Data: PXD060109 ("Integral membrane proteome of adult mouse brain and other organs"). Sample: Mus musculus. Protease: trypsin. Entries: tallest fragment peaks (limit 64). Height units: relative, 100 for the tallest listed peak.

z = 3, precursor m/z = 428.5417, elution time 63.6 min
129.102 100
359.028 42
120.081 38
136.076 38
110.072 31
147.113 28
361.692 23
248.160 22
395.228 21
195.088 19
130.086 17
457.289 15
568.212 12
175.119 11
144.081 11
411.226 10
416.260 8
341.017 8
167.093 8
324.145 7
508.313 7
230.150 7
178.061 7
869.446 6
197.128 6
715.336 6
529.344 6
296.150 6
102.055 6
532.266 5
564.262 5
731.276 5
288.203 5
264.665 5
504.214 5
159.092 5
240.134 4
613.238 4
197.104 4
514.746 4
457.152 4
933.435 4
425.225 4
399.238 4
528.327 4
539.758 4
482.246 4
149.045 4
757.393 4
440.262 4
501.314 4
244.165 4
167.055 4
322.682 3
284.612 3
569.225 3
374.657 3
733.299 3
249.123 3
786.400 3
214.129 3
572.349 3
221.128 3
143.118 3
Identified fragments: 147.113 y1, 248.160 y2, 395.228 y3, 508.313 y4, 786.400 y6, 933.435 y7, 564.262 y8(2+), 613.238 b5, 130.086 y1-17, 230.150 y2-18, 532.266 y8-64(2+), 129.102 a2, 221.128 internal FT-28, 249.123 internal FT, 457.152 internal H(cam)M(ox)D, 110.072 imm H, 120.081 imm F, 136.076 imm Y
Sequence: VGH(cam)M(ox)DYLFTK (toss-up) / (cam)-VGHM(ox)DYLFTK (long shot)
Precursor neutral mass: 1282.603 Da